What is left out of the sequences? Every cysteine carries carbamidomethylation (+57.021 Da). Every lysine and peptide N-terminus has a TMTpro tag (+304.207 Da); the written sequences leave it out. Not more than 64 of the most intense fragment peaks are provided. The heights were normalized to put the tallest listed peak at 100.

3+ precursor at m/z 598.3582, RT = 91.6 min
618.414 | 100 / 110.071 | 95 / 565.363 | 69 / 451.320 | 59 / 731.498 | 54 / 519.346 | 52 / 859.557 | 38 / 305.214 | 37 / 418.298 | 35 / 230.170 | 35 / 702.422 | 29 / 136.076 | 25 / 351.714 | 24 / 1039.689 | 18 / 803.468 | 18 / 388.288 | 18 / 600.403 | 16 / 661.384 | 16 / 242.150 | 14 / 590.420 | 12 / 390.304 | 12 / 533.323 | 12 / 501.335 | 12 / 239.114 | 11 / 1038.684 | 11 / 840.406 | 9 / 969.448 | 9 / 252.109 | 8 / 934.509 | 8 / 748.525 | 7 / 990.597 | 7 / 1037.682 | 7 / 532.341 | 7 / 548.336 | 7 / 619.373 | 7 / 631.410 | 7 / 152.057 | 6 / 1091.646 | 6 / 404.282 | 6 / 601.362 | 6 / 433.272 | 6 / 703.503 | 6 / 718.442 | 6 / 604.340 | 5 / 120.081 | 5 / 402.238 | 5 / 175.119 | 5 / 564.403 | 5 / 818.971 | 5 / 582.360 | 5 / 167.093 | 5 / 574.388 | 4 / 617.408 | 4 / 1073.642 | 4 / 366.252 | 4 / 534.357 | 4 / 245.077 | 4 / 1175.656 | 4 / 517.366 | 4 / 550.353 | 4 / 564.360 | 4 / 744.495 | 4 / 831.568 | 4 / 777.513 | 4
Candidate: LTVLQMTHNK [very high, 99%]
Modifications: only the fixed ones | Formula: C67[13C]14H139N17[15N]4O21S | Theoretical neutral mass: 1792.0526 Da | Precursor mass error: +0.1 ppm | Intensity explained: 71% | Organism: Homo sapiens | Order not fixed by the main ion series: none
Fragment annotation: imm. H = 110.071, int. TH = 239.114, int. LQ = 242.150, int. HN = 252.109, intact tag = 305.214, y3++ = 351.714, a1 = 390.304, y4++ = 402.238, b1 = 418.298, y1 = 451.320, b2-H2O = 501.335, b2 = 519.346, y2-NH3 = 548.336, y2 = 565.363, a3 = 590.420, b3-H2O = 600.403, b3 = 618.414, y3 = 702.422, a4 = 703.503, b4 = 731.498, y4 = 803.468, b5 = 859.557, y5 = 934.509, b6 = 990.597, b7-H2O = 1073.642, b7 = 1091.646, y7 = 1175.656

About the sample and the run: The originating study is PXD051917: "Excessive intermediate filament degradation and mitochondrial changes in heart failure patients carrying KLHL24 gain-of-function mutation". Species sampled: Homo sapiens. The digestion used trypsin. Precursors were fragmented using HCD; instrument: Orbitrap Exploris 480.